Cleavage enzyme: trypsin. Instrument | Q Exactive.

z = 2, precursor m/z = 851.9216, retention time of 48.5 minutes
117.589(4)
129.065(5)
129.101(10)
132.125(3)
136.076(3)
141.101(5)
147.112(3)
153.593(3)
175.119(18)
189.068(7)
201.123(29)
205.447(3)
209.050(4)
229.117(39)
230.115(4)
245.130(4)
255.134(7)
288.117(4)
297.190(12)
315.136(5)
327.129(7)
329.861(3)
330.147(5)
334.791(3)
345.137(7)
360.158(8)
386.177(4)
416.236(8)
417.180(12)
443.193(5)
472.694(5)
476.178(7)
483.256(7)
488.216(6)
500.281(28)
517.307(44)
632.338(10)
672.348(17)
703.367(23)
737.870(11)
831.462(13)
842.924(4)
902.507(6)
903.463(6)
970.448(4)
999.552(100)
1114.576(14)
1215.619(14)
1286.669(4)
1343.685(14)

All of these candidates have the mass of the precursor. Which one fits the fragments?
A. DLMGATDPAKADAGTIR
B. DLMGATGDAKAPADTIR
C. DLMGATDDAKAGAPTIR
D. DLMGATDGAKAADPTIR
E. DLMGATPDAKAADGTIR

Choice A (DLMGATDPAKADAGTIR). Series b and y, matched ions: 19 for A, 11 for B, 13 for C, 13 for D and 16 for E.

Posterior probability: 0.99
Peak labels: 999.552 (y10), 517.307 (y5), 229.117 (b2), 201.123 (a2), 500.281 (y10(2+)), 703.367 (y7), 175.119 (y1), 672.348 (y14(2+)), 1215.619 (y12), 1114.576 (y11), 1343.685 (y14), 831.462 (y8), 297.190 (internal PAK), 417.180 (b4), 737.870 (y15(2+)), 632.338 (y6), 360.158 (b3), 416.236 (y8(2+)), 189.068 (internal MG), 483.256 (internal PAKAD), 345.137 (internal GATD), 488.216 (b5), 902.507 (y9), 129.065 (internal GA), 245.130 (internal LM), 1286.669 (y13), 842.924 (p-H2O(2+)), 230.115 (internal GAT), 288.117 (internal ATD)